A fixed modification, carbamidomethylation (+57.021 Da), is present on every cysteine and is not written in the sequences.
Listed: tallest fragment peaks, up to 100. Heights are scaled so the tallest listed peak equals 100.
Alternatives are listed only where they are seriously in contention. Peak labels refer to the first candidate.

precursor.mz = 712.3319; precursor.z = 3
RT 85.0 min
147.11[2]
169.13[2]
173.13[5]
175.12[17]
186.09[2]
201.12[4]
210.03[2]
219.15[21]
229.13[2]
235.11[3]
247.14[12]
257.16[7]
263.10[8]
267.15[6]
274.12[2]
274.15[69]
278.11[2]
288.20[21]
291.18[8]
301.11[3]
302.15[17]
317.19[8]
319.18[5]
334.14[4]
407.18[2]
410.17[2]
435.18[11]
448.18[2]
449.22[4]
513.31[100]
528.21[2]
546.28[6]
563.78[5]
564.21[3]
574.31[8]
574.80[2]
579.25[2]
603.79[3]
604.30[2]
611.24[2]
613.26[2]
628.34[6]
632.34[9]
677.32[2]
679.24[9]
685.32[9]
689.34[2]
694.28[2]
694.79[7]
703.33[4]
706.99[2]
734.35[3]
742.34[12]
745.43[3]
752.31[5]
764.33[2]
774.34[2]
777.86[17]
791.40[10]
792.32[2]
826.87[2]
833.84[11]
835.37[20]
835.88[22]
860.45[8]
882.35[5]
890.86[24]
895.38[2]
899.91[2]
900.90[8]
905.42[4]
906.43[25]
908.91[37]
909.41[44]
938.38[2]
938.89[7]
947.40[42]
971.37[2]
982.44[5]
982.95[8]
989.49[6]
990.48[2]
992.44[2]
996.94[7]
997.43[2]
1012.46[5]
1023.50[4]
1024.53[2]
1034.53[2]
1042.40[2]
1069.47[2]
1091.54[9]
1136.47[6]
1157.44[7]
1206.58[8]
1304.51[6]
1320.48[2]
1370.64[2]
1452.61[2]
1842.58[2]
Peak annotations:
- y1, 175.12
- y3, 317.19
- y5, 513.31
- y5^2+, 257.16
- y6, 628.34
- y7, 791.40
- y8, 906.43
- y9, 1034.53
- y10, 1091.54
- y10^2+, 546.28
- y11, 1206.58
- y11^2+, 603.79
- y12^2+, 685.32
- y13^2+, 742.34
- y14^2+, 777.86
- y15^2+, 835.37
- y16^2+, 908.91
- y17^2+, 982.44
- b2, 319.18
- y15-NH3^2+, 826.87
- y16-H2O^2+, 899.91
- b2-NH3, 302.15
- b3-NH3, 449.22
- b15-H2O^2+, 900.90
- a2, 291.18
- internal-AN, 186.09
- internal-FD-CO, 235.11
- internal-FD, 263.10
- internal-NY, 278.11
- internal-DAN, 301.11
- internal-FDA, 334.14
- internal-FFD, 410.17
- internal-FDAN, 448.18
- y15^2+ isotope, 835.88
- y16^2+ isotope, 909.41
- y17^2+ isotope, 982.95
Proposed sequence: (+43.01)-KFFDANYDGKDYDPVAAR (95%)
Calculated monoisotopic mass: 2133.9756 Da
Share of listed intensity explained: 52%
Backbone bonds with an ion: 15 of 17
Source protein: Microtubule-associated protein RP/EB family member 1 (MAPRE1, Q15691)
Species: Homo sapiens
Precursor neutral mass: 2133.974 Da

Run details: Biological source: Homo sapiens. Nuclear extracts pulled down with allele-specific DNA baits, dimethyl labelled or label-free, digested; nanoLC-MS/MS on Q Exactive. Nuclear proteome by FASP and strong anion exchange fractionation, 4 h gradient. The digesting enzyme was trypsin. Fragmented by HCD.